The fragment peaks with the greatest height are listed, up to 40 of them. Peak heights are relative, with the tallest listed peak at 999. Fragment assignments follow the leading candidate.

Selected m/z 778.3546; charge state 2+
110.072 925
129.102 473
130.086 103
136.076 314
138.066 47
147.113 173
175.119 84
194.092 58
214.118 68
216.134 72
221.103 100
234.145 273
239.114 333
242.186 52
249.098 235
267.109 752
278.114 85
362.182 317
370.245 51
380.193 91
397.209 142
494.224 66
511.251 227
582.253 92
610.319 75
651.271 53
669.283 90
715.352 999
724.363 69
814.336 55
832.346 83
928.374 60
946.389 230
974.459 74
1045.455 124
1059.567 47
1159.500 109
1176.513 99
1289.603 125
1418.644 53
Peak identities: y1+ (147.113), y2+ (234.145), y3+ (397.209), y4+ (511.251), y5+ (610.319), y6+ (724.363), y8+ (974.459), y10+ (1176.513), y11+ (1289.603), y12+ (1418.644), b2+ (267.109), b3+ (380.193), b5+ (582.253), b6+ (669.283), b7+ (832.346), b8+ (946.389), b9+ (1045.455), b10+ (1159.500), y1-H2O+ (129.102), y1-NH3+ (130.086), y2-H2O+ (216.134), y4-NH3+ (494.224), b2-H2O+ (249.098), b3-H2O+ (362.182), b6-H2O+ (651.271), b7-H2O+ (814.336), b8-H2O+ (928.374), a2+ (239.114), internal NV (214.118), internal YN (278.114), imm. H (110.072), imm. Y (136.076)
Peptide matches:
#1 HELSDSYNVNYSK, probability 99%
Modifications: none; Precursor mass error: -0.3 ppm; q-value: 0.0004; Source protein: Mitochondrial outer membrane protein SLC25A46 (LOC118274043, A0A2H1W9F0); Taxon: Spodoptera frugiperda; Precursor neutral mass: 1554.695 Da; Order taken from the database: S4-D5

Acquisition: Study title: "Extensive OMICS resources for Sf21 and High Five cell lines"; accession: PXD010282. Species listed for the study: Spodoptera frugiperda and Trichoplusia ni. The proteins had been digested by trypsin. Fragment peaks have been charge-reduced to 1+ wherever their charge could be determined.